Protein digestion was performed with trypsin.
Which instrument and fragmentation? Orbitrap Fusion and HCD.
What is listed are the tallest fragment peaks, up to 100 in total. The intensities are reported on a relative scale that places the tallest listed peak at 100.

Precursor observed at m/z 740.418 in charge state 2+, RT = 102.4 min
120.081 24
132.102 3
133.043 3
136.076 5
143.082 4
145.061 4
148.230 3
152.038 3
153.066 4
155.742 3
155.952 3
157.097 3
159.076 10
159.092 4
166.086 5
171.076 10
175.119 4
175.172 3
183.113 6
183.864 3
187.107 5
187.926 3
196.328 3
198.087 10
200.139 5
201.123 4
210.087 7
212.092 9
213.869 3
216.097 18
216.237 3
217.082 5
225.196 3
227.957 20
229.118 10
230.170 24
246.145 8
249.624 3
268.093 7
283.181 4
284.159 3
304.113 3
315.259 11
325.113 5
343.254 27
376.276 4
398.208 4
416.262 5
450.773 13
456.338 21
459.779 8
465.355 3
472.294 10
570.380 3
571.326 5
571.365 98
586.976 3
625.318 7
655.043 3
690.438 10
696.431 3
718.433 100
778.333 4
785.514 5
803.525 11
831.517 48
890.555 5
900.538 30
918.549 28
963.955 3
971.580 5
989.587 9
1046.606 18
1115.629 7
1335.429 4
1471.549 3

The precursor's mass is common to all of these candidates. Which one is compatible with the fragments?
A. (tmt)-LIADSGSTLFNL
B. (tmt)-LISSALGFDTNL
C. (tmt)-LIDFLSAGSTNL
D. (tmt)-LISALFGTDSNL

Answer: C
Matches (b and y ions) = 4 for A, 4 for B, 10 for C and 4 for D.

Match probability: 99%
Explained peaks: 120.081 imm(F), 132.102 y1, 145.061 int(GS), 159.076 int(SA), 183.113 int(LS-H2O), 198.087 int(TN-H2O), 201.123 int(LS), 216.097 int(TN), 229.118 y2-NH3, 230.170 tag ion, 246.145 y2, 315.259 a1, 343.254 b1, 456.338 b2, 571.365 b3, 690.438 a4, 718.433 b4, 803.525 a5, 831.517 b5, 890.555 a6, 900.538 b6-H2O, 918.549 b6, 971.580 b7-H2O, 989.587 b7, 1046.606 b8, 1115.629 b9-H2O